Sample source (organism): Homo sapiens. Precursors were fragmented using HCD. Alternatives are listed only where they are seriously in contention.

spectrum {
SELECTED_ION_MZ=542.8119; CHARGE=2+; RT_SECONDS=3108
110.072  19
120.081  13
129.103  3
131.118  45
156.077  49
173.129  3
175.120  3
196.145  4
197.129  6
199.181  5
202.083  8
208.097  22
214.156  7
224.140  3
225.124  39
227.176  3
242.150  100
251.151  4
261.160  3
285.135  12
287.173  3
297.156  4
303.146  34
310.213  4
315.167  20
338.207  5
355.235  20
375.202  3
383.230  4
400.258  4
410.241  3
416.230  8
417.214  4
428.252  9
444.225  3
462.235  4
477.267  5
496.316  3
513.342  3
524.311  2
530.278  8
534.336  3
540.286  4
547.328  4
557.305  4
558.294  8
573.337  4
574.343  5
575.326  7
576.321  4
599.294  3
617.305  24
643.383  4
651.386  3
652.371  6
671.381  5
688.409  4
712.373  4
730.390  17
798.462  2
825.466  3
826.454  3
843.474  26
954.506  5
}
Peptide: LQLLSNLFH 99%
Calculated monoisotopic mass: 1083.6077 Da | Mass error: +1.4 ppm | Protein match: Eukaryotic translation initiation factor 3 subunit M (EIF3M, Q7L2H7) | Protein positions: 103-111 | Precursor neutral mass: 1083.609 Da
Explained peaks: [(110.072, "Imm-H"), (120.081, "Imm-F"), (156.077, "y1"), (199.181, "int LL-CO"), (202.083, "int SN"), (214.156, "a2"), (224.140, "b2-H2O"), (225.124, "b2-NH3"), (227.176, "int LL"), (242.150, "b2"), (261.160, "int LF"), (285.135, "y2-H2O"), (297.156, "int LSN-H2O"), (303.146, "y2"), (315.167, "int LSN"), (338.207, "b3-NH3"), (355.235, "b3"), (375.202, "int NLF"), (416.230, "y3"), (428.252, "int LLSN"), (462.235, "int SNLF"), (477.267, "y8-H2O^2"), (530.278, "y4"), (599.294, "y5-H2O"), (617.305, "y5"), (651.386, "b6-H2O"), (652.371, "b6-NH3"), (712.373, "y6-H2O"), (730.390, "y6"), (825.466, "y7-H2O"), (826.454, "y7-NH3"), (843.474, "y7"), (954.506, "y8-NH3")]